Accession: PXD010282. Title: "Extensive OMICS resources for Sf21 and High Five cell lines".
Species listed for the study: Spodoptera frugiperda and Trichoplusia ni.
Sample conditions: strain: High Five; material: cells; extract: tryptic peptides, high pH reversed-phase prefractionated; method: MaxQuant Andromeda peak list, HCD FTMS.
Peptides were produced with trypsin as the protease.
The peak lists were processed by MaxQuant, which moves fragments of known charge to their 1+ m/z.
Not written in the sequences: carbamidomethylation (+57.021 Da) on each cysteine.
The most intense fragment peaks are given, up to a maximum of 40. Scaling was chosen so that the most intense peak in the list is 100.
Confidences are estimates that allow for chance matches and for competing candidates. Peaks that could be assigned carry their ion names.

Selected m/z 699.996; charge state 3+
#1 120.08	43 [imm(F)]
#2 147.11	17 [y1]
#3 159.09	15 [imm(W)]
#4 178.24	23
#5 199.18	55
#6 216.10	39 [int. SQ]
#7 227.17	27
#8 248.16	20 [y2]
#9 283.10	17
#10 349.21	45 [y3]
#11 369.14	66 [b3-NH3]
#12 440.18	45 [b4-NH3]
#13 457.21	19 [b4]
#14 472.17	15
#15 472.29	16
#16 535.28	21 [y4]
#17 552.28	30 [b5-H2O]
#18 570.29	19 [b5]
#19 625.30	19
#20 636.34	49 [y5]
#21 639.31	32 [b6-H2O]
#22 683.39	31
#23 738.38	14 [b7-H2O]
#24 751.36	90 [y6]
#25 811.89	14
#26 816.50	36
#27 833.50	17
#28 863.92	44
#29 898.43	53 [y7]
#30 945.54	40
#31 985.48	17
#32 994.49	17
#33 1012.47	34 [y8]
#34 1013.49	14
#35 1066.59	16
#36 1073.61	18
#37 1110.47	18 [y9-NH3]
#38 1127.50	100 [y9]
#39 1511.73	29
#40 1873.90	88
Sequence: QEQALSVSQDNFDTWTTK (secure)
Modified residues: none
Chemical formula: C90H136N24O34
Source protein: Uncharacterized protein LOC113499916 (LOC113499916, A0A7E5W740)
Residues: 377-394
Taxon: Trichoplusia ni
Neutral mass: 2096.966 Da
Stretches of unproven order: Q1-A4, S6-Q9